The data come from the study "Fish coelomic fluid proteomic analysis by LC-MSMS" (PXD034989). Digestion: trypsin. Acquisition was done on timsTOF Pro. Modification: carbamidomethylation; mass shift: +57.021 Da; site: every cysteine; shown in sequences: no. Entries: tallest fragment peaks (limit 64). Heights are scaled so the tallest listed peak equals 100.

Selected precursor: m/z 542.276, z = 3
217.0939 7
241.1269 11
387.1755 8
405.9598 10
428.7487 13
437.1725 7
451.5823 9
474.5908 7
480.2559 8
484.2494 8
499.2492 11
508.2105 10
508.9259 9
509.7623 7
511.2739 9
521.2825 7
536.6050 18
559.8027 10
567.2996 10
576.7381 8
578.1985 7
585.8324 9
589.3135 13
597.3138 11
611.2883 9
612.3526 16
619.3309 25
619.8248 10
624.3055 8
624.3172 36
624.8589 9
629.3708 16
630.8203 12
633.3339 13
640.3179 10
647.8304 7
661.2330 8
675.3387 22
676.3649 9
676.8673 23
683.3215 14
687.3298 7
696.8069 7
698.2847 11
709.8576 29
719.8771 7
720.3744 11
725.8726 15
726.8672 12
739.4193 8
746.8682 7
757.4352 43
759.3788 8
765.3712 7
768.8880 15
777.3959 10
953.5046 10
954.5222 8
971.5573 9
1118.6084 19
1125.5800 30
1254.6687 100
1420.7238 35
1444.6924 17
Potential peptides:
- ADSPHFNVQRPQTK (confidence 99%)
PTMs: none
Elemental formula: C70H109N23O22
Calculated monoisotopic mass: 1623.8118 Da
Matched intensity: 39%
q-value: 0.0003
Neutral mass: 1623.806 Da
Order taken from the database: F6-N7, R10-K14
Marked peaks:
629.3708  y5
757.4352  y6
428.7487  y7^2
1254.6687  y10
676.3649  y11^2
719.8771  y12^2
480.2559  y12^3
777.3959  y13^2
508.2105  b5
612.3526  y5-NH3
739.4193  y6-H2O
953.5046  y8-NH3
619.3309  y10-NH3^2
1420.7238  y12-H2O
768.8880  y13-NH3^2
536.6050  prec-NH3^3
720.3744  y12^2 13C